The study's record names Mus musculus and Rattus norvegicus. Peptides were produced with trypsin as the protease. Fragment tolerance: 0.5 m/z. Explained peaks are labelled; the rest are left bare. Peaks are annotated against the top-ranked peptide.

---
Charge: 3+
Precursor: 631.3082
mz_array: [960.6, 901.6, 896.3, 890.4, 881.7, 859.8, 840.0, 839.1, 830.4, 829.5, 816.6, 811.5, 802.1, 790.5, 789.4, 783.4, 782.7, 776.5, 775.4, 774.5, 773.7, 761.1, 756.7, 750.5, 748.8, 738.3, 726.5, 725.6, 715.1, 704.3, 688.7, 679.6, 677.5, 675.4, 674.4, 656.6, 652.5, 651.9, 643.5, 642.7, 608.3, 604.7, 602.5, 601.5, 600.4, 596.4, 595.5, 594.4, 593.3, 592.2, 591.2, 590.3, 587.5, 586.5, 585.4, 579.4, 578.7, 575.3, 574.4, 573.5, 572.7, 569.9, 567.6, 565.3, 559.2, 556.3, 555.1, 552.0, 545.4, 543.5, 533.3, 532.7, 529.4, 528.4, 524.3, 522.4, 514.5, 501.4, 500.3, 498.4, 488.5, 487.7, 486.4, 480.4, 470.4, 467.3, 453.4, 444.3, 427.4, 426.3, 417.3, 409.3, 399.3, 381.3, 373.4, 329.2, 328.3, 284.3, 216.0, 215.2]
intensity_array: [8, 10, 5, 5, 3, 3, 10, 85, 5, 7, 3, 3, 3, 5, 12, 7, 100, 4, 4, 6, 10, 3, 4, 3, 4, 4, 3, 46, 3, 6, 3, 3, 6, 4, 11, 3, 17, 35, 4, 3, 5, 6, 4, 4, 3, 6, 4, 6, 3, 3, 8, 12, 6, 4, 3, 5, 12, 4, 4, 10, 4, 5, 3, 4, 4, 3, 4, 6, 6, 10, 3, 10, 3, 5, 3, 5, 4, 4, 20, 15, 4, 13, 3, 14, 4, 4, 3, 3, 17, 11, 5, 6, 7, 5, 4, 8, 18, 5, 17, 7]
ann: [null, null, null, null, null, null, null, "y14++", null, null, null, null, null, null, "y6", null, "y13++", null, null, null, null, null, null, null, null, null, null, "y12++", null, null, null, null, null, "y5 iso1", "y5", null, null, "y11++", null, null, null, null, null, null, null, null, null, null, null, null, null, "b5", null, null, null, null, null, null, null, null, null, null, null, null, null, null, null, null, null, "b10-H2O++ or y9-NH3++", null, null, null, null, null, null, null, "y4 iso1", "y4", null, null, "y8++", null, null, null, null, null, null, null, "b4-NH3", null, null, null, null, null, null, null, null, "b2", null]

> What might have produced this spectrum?
1) TNINFSLQGKDC(pam)PNNR: 0.90